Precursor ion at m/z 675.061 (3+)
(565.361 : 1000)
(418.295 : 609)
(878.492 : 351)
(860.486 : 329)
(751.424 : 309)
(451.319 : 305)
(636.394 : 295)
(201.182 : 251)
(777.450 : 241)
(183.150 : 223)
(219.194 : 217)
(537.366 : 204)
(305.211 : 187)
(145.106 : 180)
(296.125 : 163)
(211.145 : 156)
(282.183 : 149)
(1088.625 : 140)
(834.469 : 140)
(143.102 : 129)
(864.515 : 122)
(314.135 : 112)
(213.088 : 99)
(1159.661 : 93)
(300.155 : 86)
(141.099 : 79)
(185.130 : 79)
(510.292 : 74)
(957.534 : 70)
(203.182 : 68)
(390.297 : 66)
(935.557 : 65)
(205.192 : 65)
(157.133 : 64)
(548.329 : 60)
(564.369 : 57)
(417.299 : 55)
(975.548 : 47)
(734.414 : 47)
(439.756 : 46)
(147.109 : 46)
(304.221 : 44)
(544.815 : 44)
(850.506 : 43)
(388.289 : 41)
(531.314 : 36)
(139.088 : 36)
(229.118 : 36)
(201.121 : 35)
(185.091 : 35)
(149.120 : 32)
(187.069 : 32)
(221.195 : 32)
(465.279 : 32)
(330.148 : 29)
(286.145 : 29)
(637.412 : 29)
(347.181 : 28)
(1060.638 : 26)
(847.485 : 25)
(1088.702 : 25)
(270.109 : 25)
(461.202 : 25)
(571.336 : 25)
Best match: (itraq8)-LFPDTPLALDANK(itraq8)
P(correct): 0.99
Matched intensity: 76% | Bonds covered: 10 of 12 | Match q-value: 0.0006 | Protein's organism: Homo sapiens | Order not shown by the fragments: P3-D4, A11-N12
Fragment matches: 157.133 (int(LA-CO)), 183.150 (int(PL-CO)), 185.091 (int(PD-CO)), 185.130 (int(LA)), 187.069 (int(DA)), 201.121 (int(LD-CO)), 211.145 (int(PL)), 213.088 (int(PD)), 229.118 (int(LD)), 282.183 (int(PLA)), 296.125 (int(PDT-H2O)), 300.155 (int(ALD)), 305.211 (whole tag), 314.135 (int(PDT)), 390.297 (a1), 418.295 (b1), 451.319 (y1), 461.202 (int(FPDT)), 510.292 (int(PLALD)), 537.366 (a2), 548.329 (y2-NH3), 565.361 (b2), 636.394 (y3), 751.424 (y4), 777.450 (b4), 847.485 (y5-NH3), 860.486 (b5-H2O), 864.515 (y5), 878.492 (b5), 935.557 (y6), 957.534 (b6-H2O), 975.548 (b6), 1060.638 (a7), 1088.625 (b7), 1159.661 (b8)

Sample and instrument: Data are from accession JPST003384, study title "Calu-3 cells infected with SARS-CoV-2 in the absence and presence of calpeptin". The analysed material came from Homo sapiens. Experimental condition: strain: Calu-3; material: cells. Proteolysis: trypsin. Acquisition instrument: TripleTOF 5600.